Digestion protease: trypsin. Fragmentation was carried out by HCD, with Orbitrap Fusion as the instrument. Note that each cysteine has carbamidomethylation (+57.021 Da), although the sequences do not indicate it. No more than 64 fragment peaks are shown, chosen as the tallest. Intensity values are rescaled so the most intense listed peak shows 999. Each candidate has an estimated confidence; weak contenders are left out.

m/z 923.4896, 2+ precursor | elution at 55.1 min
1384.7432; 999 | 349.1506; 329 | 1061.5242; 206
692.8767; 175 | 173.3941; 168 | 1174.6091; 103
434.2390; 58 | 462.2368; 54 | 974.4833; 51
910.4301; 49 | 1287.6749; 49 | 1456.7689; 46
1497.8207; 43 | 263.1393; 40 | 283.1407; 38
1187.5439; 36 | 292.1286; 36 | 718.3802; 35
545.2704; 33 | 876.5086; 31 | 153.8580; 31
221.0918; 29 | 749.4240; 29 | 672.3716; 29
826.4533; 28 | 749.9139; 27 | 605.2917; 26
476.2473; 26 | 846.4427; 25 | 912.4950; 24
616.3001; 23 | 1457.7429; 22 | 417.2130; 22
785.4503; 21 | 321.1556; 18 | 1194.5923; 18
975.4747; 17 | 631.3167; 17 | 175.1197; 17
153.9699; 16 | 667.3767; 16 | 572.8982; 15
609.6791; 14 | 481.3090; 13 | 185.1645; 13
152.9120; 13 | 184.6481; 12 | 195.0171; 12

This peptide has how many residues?
Peptide length = 16 residues.

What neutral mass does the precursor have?
Applying (m/z − 1.00728) × 2 yields 1844.965 Da.

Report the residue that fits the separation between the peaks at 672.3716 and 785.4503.
Observed 113.0787, residue mass 113.0841, matched to leucine or isoleucine (L/I).

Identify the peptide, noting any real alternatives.
- YGQIPLLSQQIEEATR (prob. 99%)

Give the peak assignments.
175.1197 [y1] | 476.2473 [y4] | 605.2917 [y5] | 718.3802 [y6] | 846.4427 [y7] | 974.4833 [y8] | 1061.5242 [y9] | 1174.6091 [y10] | 1287.6749 [y11] | 1384.7432 [y12] | 692.8767 [y12++] | 1497.8207 [y13] | 749.4240 [y13++] | 221.0918 [b2] | 349.1506 [b3] | 462.2368 [b4] | 672.3716 [b6] | 785.4503 [b7] | 321.1556 [a3] | 434.2390 [a4] | 667.3767 [int. PLLSQQ]